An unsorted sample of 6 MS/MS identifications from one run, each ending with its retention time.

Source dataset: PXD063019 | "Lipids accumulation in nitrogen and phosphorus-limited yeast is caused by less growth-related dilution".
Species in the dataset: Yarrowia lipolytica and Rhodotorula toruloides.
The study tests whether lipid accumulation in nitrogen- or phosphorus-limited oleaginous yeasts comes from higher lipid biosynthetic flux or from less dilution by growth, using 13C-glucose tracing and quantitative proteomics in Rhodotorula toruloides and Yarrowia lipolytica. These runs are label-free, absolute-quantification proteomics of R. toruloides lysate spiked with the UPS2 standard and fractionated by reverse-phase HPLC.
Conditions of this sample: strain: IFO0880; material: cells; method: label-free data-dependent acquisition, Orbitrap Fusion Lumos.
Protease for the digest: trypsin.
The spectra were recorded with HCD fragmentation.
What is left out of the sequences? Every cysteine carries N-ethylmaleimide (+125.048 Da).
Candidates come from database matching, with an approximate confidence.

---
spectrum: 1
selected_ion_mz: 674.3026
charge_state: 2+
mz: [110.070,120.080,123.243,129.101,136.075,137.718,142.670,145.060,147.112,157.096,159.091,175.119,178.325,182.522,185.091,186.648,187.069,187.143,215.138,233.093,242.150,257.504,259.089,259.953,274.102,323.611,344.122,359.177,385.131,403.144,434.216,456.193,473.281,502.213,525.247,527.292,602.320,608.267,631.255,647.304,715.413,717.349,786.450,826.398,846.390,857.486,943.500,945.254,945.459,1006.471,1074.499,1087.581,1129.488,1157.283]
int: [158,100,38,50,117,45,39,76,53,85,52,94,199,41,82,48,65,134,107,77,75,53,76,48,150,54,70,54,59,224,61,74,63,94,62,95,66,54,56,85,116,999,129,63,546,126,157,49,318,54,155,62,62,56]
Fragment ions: 145.06 (b(2)), 159.09 (imm W), 175.12 (y(1)), 187.07 (internal GE), 259.09 (internal EE), 274.10 (b(3)), 359.18 (y(5)++), 385.13 (b(4)-H2O), 403.14 (b(4)), 434.22 (y(3)), 502.21 (b(5)), 631.26 (b(6)), 717.35 (y(5)), 846.39 (y(6)), 945.46 (y(7)), 1074.50 (y(8))
Candidate peptides: {"SGEEVEPWQMR": "99%"}
RT (min): 51.0

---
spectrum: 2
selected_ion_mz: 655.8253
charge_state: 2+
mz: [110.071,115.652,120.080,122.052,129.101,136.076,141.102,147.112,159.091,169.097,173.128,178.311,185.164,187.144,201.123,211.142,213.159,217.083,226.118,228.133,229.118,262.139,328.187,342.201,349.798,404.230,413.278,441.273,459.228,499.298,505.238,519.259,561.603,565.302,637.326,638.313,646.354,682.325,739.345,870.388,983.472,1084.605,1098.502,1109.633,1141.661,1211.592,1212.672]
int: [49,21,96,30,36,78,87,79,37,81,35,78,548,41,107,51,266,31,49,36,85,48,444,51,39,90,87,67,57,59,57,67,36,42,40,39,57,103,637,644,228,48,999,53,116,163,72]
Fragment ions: 129.10 (y(1)-H2O), 136.08 (imm Y), 147.11 (y(1)), 159.09 (imm W), 185.16 (a(2)), 201.12 (y(2)-NH3), 213.16 (b(2)), 229.12 (internal LD), 328.19 (b(3)), 404.23 (y(3)), 413.28 (a(4)), 441.27 (b(4)), 519.26 (y(4)), 682.33 (y(5)), 739.35 (y(6)), 870.39 (y(7)), 983.47 (y(8)), 1098.50 (y(9)), 1211.59 (y(10))
Candidate peptides: {"VLDLMGYDWAK": "99%"}
RT (min): 79.7

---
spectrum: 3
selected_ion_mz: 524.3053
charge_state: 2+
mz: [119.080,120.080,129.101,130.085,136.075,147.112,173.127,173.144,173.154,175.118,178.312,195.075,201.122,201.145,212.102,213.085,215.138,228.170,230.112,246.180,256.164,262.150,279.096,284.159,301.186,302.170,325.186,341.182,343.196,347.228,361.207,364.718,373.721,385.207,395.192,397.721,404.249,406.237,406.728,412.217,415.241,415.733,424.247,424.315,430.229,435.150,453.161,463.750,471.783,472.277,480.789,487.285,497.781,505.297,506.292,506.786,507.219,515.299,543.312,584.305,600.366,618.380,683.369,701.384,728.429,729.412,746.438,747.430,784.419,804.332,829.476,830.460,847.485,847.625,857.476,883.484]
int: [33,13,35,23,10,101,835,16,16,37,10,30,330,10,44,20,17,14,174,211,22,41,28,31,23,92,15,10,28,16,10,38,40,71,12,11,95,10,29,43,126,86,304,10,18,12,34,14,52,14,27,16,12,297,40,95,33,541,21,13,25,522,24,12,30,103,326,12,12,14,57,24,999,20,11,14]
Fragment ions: 129.10 (y(1)-H2O), 130.09 (y(1)-NH3), 147.11 (y(1)), 173.13 (a(2)), 201.12 (b(2)), 212.10 (internal TQ-H2O), 215.14 (internal LT), 228.17 (y(2)-H2O), 230.11 (internal TQ), 246.18 (y(2)), 284.16 (b(3)-H2O), 302.17 (b(3)), 325.19 (internal LTQ-H2O), 343.20 (internal LTQ), 347.23 (y(3)), 364.72 (y(7)-H2O++), 373.72 (y(7)++), 404.25 (y(4)), 412.22 (b(4)-H2O), 415.24 (y(8)-H2O++), 415.73 (y(8)-NH3++), 424.25 (y(8)++), 430.23 (b(4)), 471.78 (y(9)-H2O++), 472.28 (y(9)-NH3++), 480.79 (y(9)++), 487.29 (y(5)-H2O), 505.30 (y(5)), 515.30 (prec-H2O++), 543.31 (b(5)), 600.37 (y(6)-H2O), 618.38 (y(6)), 683.37 (b(7)-H2O), 701.38 (b(7)), 728.43 (y(7)-H2O), 729.41 (y(7)-NH3), 746.44 (y(7)), 784.42 (b(8)-H2O), 829.48 (y(8)-H2O), 830.46 (y(8)-NH3), 847.49 (y(8)), 883.48 (b(9)-H2O)
Candidate peptides: {"SLTQLTGTVK": "99%"}
RT (min): 43.3

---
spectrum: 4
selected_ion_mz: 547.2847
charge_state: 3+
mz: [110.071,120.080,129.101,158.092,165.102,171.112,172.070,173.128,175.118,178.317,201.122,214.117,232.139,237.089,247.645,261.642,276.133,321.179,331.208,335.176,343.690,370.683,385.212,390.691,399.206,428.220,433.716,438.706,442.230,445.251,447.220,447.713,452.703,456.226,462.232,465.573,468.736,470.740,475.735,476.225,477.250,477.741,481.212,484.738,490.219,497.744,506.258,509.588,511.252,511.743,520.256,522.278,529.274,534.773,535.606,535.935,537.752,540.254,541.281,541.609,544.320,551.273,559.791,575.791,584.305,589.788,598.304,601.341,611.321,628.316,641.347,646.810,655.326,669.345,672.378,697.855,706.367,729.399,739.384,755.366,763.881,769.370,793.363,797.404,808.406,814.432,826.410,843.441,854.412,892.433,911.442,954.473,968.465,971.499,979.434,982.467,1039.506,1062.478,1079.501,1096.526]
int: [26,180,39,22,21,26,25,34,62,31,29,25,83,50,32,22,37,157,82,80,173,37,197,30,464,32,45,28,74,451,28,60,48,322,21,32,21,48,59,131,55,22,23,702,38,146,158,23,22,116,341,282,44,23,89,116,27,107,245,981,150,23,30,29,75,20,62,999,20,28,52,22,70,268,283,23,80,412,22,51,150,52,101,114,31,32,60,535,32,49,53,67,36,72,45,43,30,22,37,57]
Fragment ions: 110.07 (imm H), 120.08 (imm F), 158.09 (y(1)-NH3), 172.07 (internal NG), 175.12 (y(1)), 201.12 (a(2)), 214.12 (internal VN), 232.14 (y(2)), 261.64 (b(4)++), 276.13 (internal FQ), 331.21 (y(3)), 335.18 (b(5)++), 390.69 (b(6)-NH3++), 399.21 (b(6)++), 428.22 (y(4)-NH3), 445.25 (y(4)), 447.22 (b(7)-H2O++), 447.71 (b(7)-NH3++), 456.23 (b(7)++), 475.74 (b(8)-H2O++), 476.23 (b(8)-NH3++), 477.74 (y(10)-NH3++), 484.74 (b(8)++), 509.59 (y(14)+++), 511.25 (b(9)-H2O++), 511.74 (b(9)-NH3++), 520.26 (b(9)++), 522.28 (b(4)), 540.25 (b(10)-NH3++), 541.28 (prec-H2O+++), 541.61 (prec-NH3+++), 544.32 (y(5)), 551.27 (y(11)-NH3++), 559.79 (y(11)++), 589.79 (b(11)-NH3++), 598.30 (b(11)++), 601.34 (y(6)), 628.32 (y(12)++), 641.35 (a(5)), 646.81 (b(12)-NH3++), 655.33 (b(12)++), 669.35 (b(5)), 672.38 (y(7)), 697.86 (y(13)-NH3++), 706.37 (y(13)++), 729.40 (y(8)), 755.37 (y(14)-NH3++), 763.88 (y(14)++), 797.40 (b(6)), 826.41 (y(9)-NH3), 843.44 (y(9)), 911.44 (b(7)), 954.47 (y(10)-NH3), 968.47 (b(8)), 971.50 (y(10)), 1039.51 (b(9)), 1079.50 (b(10)-NH3), 1096.53 (b(10))
Candidate peptides: {"LDRHFQNGAGVNVGR": "99%"}
RT (min): 28.8

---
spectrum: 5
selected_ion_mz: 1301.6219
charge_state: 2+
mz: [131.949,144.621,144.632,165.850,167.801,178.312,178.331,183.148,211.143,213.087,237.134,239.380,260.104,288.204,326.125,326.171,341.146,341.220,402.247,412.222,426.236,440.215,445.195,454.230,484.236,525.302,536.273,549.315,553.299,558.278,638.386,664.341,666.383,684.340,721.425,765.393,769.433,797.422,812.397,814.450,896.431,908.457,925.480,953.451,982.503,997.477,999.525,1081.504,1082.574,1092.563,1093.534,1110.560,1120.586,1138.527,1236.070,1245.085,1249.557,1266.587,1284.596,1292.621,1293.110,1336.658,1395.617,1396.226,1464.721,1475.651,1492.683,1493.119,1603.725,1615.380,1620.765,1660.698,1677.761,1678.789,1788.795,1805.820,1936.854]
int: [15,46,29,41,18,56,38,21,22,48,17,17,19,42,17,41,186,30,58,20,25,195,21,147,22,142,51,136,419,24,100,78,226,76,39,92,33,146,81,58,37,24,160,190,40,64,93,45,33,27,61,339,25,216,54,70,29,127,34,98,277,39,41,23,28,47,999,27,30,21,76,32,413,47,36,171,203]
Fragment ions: 183.15 (a(2)), 211.14 (b(2)), 213.09 (internal PD), 260.10 (internal MQ), 288.20 (y(2)), 326.17 (b(3)), 341.15 (internal PDQ), 341.22 (internal QVI), 402.25 (y(3)), 426.24 (a(4)), 440.22 (internal PDQV), 454.23 (b(4)), 525.30 (a(5)), 536.27 (b(5)-NH3), 549.32 (y(4)), 553.30 (b(5)), 638.39 (a(6)), 664.34 (y(5)), 666.38 (b(6)), 684.34 (internal PDQVIM), 765.39 (y(6)), 769.43 (a(7)), 797.42 (b(7)), 896.43 (y(7)), 908.46 (b(8)-NH3), 925.48 (b(8)), 953.45 (y(8)), 982.50 (b(9)), 1081.50 (y(9)), 1082.57 (a(10)), 1092.56 (b(10)-H2O), 1093.53 (b(10)-NH3), 1110.56 (b(10)), 1138.53 (y(10)), 1236.07 (b(22)++), 1245.09 (y(22)++), 1249.56 (y(11)-NH3), 1266.59 (y(11)), 1292.62 (prec-H2O++), 1293.11 (prec-NH3++), 1336.66 (b(12)), 1395.62 (y(12)), 1464.72 (b(13)), 1475.65 (y(13)-NH3), 1492.68 (y(13)), 1603.73 (y(14)-NH3), 1620.77 (y(14)), 1677.76 (y(15)), 1788.80 (y(16)-NH3), 1805.82 (y(16)), 1936.85 (y(17))
Candidate peptides: {"LPDQVIMQGQPEQGQGMTDFNRL": "99%"}
RT (min): 72.5

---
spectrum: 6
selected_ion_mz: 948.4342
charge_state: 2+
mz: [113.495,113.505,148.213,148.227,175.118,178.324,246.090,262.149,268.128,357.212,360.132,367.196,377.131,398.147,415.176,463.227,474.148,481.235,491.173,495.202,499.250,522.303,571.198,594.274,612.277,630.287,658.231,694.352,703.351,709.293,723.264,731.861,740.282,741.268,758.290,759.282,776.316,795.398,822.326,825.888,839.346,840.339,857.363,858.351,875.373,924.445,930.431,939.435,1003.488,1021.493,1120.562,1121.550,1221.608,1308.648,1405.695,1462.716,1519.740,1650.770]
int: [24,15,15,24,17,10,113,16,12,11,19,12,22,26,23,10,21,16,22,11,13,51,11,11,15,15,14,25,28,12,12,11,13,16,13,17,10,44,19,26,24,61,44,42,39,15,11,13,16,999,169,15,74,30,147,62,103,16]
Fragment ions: 175.12 (y(1)), 246.09 (b(2)), 262.15 (y(2)), 360.13 (internal NMGG), 377.13 (b(3)), 474.15 (b(5)-NH3), 491.17 (b(5)), 522.30 (y(4)), 571.20 (b(6)-NH3), 658.23 (b(7)-NH3), 694.35 (y(6)), 703.35 (y(13)++), 731.86 (y(14)++), 758.29 (b(8)-H2O), 759.28 (b(8)-NH3), 795.40 (y(7)), 825.89 (y(16)++), 857.36 (b(9)-H2O), 858.35 (b(9)-NH3), 875.37 (b(9)), 924.45 (y(8)), 939.44 (prec-H2O++), 1003.49 (y(9)-H2O), 1021.49 (y(9)), 1120.56 (y(10)), 1221.61 (y(11)), 1308.65 (y(12)), 1405.70 (y(13)), 1462.72 (y(14)), 1519.74 (y(15)), 1650.77 (y(16))
Candidate peptides: {"MNMGGPSTVPETGDFLSR": "98%"}
RT (min): 64.1